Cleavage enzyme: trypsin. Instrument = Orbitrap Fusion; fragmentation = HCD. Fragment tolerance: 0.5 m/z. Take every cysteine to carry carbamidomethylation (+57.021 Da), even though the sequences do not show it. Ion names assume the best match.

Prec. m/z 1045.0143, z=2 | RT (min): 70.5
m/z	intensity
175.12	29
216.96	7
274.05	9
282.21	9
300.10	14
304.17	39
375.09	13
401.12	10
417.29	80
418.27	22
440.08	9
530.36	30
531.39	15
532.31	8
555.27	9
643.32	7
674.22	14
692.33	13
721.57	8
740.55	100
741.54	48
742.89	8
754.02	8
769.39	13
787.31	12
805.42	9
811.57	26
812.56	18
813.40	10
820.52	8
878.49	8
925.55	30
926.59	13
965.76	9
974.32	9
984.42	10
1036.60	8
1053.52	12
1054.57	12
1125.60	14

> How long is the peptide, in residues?
Number of residues: 19.

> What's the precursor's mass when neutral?
2088.014 Da, obtained as 2 × (m/z − 1.00728).

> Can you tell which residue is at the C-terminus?
It is arginine (R).

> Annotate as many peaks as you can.
175.12  y1+
304.17  y2+
417.29  y3+
530.36  y4+
643.32  y5+
740.55  y6+
811.57  y7+
925.55  y8+
1053.52  y9+
216.96  b2+
692.33  b7+
805.42  b8+
300.10  b3-H2O+
401.12  b4-H2O+
674.22  b7-H2O+
787.31  b8-H2O+
418.27  y3+ isotope
741.54  y6+ isotope
926.59  y8+ isotope

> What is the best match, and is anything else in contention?
DTTTGDTLCAQNAPIILER
Probability: 0.99
Runners-up: nothing close

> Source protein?
Elongation factor G (fusA, A0A147J999, Sphingomonas sanguinis), residues 382 to 400.

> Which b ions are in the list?
b2, b7 and b8.